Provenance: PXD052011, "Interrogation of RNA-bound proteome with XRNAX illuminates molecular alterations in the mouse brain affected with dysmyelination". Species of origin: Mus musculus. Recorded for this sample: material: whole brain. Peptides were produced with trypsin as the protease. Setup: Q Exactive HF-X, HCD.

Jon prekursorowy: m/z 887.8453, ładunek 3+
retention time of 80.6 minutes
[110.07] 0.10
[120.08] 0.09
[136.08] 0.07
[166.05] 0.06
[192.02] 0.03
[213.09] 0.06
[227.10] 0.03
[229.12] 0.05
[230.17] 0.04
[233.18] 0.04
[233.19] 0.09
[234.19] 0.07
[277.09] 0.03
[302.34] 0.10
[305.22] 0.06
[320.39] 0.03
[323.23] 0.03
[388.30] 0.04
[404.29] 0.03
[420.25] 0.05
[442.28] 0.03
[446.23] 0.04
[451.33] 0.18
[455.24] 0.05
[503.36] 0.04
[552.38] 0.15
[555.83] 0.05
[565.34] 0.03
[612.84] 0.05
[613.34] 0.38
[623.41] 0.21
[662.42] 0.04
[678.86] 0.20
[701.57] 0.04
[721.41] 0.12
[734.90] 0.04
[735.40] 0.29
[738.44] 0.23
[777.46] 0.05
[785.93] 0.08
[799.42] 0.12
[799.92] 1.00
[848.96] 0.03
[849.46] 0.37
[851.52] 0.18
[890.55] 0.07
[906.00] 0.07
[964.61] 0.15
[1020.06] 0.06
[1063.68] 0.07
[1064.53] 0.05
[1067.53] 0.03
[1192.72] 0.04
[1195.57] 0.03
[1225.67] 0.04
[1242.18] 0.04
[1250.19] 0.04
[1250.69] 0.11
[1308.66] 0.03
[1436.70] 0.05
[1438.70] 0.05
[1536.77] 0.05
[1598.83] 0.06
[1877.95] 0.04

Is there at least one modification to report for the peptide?
Yes; a TMTpro tag on the N-terminus, a TMTpro tag on K2 and a TMTpro tag on K15.

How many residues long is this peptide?
15 residues long.

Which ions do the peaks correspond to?
y1 (451.33); y2 (552.38); y3 (623.41); y4 (738.44); y5 (851.52); y6 (964.61); y7 (1063.68); y8 (1192.72); b1 (420.25); b4 2+ (555.83); b5 (1225.67); b5 2+ (613.34); b6 2+ (678.86); b7 2+ (735.40); b8 (1598.83); b8 2+ (799.92); b9 2+ (849.46); b10 2+ (906.00); b12 2+ (1020.06); y4-NH3 (721.41); internal-EV (229.12)

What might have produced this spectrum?
(tmtpro)-DK(tmtpro)EEDMLEVLLDATK(tmtpro), near certain